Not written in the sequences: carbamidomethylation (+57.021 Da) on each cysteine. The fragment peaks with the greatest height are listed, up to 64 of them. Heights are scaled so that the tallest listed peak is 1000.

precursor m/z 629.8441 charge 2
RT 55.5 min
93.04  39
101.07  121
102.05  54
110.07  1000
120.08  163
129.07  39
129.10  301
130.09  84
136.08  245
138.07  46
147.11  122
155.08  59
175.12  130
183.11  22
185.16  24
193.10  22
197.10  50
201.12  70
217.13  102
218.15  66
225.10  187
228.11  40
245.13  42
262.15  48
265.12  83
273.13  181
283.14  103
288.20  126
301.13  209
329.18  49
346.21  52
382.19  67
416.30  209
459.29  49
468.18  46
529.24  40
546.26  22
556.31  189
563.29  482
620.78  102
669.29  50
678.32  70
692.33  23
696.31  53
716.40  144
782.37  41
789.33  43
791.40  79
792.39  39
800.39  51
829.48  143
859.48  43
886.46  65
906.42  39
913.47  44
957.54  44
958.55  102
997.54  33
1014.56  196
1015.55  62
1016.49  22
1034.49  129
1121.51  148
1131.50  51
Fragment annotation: immonium H 110.07; y(1)-H2O 129.10; immonium Y 136.08; b(2) 301.13; a(2) 273.13; y(1) 147.11; immonium Q 101.07; y(9) 958.55; y(1)-NH3 130.09; y(2)-NH3 201.12; b(3)-H2O 382.19; y(2) 218.15; immonium E 102.05; y(3) 346.21; b(7) 800.39; b(6)-H2O 669.29; y(3)-NH3 329.18; y(4) 459.29; b(8) 913.47; y(8) 859.48; b(7)-H2O 782.37; b(4) 529.24
Peptide candidates:
* HYVEASLLQAK (very high)
Modified residues: none | Formula: C57H91N15O17 | Theoretical neutral mass: 1257.6717 Da | Precursor mass error: +1.5 ppm | Residues whose order the peaks leave open: H1-Y2, A5-L7

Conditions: Material from Mytilus edulis was analysed. Digested with trypsin. Data acquired on Q Exactive.